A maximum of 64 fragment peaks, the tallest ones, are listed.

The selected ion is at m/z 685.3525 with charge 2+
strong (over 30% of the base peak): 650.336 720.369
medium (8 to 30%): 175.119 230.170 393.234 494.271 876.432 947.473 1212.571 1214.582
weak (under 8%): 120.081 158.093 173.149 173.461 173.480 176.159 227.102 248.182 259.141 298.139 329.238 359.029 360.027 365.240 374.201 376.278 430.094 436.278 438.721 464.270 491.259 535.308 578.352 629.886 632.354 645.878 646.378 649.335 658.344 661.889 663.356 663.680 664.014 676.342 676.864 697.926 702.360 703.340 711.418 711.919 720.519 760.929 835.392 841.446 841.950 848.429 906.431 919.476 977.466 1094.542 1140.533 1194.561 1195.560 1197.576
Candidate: (+229.16)-YAADPEAFTR
Estimated probability: 99%
PTMs: a TMT 6/10/11-plex tag on the N-terminus; Bond coverage: 8 of 9; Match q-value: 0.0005; Species: Chlamydomonas reinhardtii; Neutral mass: 1368.690 Da
What each peak is: 720.369 is y6, 650.336 is b4, 230.170 is tag ion, 494.271 is y4, 876.432 is b6, 175.119 is y1, 393.234 is b1, 947.473 is b7, 977.466 is y9, 464.270 is b2, 535.308 is b3, 676.342 is precursor-H2O^2+, 703.340 is y6-NH3, 1094.542 is b8, 365.240 is a1, 120.081 is Imm-F, 259.141 is y2-NH3, 906.431 is y8, 702.360 is y6-H2O, 298.139 is internal PEA, 227.102 is internal PE, 436.278 is a2, 158.093 is y1-NH3, 919.476 is a7, 835.392 is y7

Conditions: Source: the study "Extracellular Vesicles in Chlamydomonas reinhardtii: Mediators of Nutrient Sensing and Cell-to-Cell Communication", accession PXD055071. Source species: Chlamydomonas reinhardtii. Recorded for this sample: material: extracellular vesicles from culture medium. Cleaved with trypsin. Peptides were fragmented with HCD and the spectra were recorded on Orbitrap Fusion.